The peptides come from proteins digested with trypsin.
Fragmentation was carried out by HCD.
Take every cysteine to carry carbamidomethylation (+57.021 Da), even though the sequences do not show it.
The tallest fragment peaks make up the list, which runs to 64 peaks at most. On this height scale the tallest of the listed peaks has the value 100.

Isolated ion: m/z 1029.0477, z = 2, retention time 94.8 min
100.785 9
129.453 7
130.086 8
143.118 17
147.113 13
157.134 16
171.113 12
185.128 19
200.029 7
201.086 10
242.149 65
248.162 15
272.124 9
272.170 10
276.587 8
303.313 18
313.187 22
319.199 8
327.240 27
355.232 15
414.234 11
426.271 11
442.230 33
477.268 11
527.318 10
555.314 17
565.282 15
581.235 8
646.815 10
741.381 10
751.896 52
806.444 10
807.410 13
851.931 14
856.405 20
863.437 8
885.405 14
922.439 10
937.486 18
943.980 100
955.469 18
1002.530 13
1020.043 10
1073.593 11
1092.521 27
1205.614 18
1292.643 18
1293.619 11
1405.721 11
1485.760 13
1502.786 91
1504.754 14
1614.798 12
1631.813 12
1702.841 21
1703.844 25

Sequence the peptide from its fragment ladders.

The neutral mass is 2056.081 Da for the 2+ precursor at m/z 1029.0477.

Beginning at water plus a proton (19.018), read the y ions from the C-terminus:
y1 147.113: +128.095 = K
y2 248.162: +101.049 = T
y3 319.199: +71.037 = A
y5 477.268: +158.069 = a mass that would fit A + S, or G + T
y7 741.381: +264.113 = a mass that would fit T + Y
y8 856.405: +115.024 = D
y9 955.469: +99.064 = V
y10 1092.521: +137.052 = H
y11 1205.614: +113.093 = L/I
y12 1292.643: +87.029 = S
y13 1405.721: +113.078 = L/I
y14 1502.786: +97.065 = P
y15 1631.813: +129.027 = E
y16 1702.841: +71.028 = A
Remainder from the last y ion to MH+: 354.25 = residues not identified by this step

b ladder, starting at 1.007 for a proton, read from the N-terminus:
b2 185.128: +184.121 = a mass that would fit A + L/I
b3 242.149: +57.021 = G
b4 355.232: +113.083 = L/I
b5 426.271: +71.039 = A
b6 555.314: +129.043 = E

Combined: (184.121 Da)GLAEPLSLHVD(264.113 Da)(158.069 Da)ATK. These steps give only the mass of each gap. L = Leu or Ile.

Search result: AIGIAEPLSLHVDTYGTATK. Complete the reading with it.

AI accounts for the 184.121 gap (calc. 184.121).
TY accounts for the 264.113 gap (calc. 264.111).
GT accounts for the 158.069 gap (calc. 158.069).
Whole peptide: calculated 2056.084 Da, measured 2056.081.

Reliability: 99%
Fragment matches:
130.09  y1-NH3
143.12  int(IG-CO)
147.11  y1
157.13  a2
171.11  int(IG)
185.13  b2
201.09  int(AE)
242.15  b3
248.16  y2
319.20  y3
327.24  a4
355.23  b4
426.27  b5
477.27  y5
527.32  a6
555.31  b6
741.38  y7
751.90  y14++
807.41  y15-H2O++
851.93  y16++
856.41  y8
955.47  y9
1020.04  precursor-H2O++
1092.52  y10
1205.61  y11
1292.64  y12
1405.72  y13
1485.76  y14-NH3
1502.79  y14
1614.80  y15-NH3
1631.81  y15
1702.84  y16
1703.84  y16 isotope